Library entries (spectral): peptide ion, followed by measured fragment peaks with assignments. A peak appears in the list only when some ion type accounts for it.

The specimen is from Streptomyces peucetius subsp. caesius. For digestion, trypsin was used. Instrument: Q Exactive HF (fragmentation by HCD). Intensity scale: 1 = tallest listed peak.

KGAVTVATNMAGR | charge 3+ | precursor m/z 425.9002
104.053 [0.281] <imm M>, 112.087 [0.332] <imm R-NH3>, 129.065 [0.198] <int GA>, 158.092 [0.320] <y1-NH3>, 175.119 [0.845] <y1>, 216.099 [0.176] <int TN>
220.137 [0.199] <b5-H2O²⁺>, 232.140 [0.514] <y2>, 303.177 [1.000] <y3>, 434.218 [0.861] <y4>, 439.267 [0.508] <b5-H2O>, 457.277 [0.484] <b5>
531.231 [0.357] <y5-NH3>, 548.260 [0.777] <y5>, 556.344 [0.485] <b6>, 702.334 [0.245] <y7-H2O>, 720.345 [0.271] <y7>
Conf.: firm

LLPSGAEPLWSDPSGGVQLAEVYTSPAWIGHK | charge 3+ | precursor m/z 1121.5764
242.114 [0.194] <int PSG>, 242.148 [0.128] <int QL>, 284.172 [0.126] <y2>, 285.156 [0.191] <int GVQ>, 313.150 [0.333] <int PSGA>, 313.187 [0.114] <int QLA>
341.193 [0.430] <y3>, 397.222 [0.145] <int PLW>, 442.191 [1.000] <int PSGAE>, 454.278 [0.346] <y4>, 526.263 [0.226] <int EPLW>, 599.283 [0.369] <int PLWSD>
640.360 [0.461] <y5>, 668.360 [0.293] <b7>, 711.392 [0.135] <y6>, 808.448 [0.825] <y7>, 895.479 [0.493] <y8>, 996.521 [0.724] <y9>
1064.569 [0.111] <b10>, 1106.568 [0.333] <y21²⁺>, 1141.587 [0.153] <y10-H2O>, 1159.591 [0.974] <y10>, 1258.660 [0.399] <y11>, 1369.695 [0.101] <y12-H2O>
1387.702 [0.443] <y12>, 1458.737 [0.420] <y13>, 1571.819 [0.151] <y14>, 1699.876 [0.107] <y15>, 2097.075 [0.184] <y20>
Conf.: firm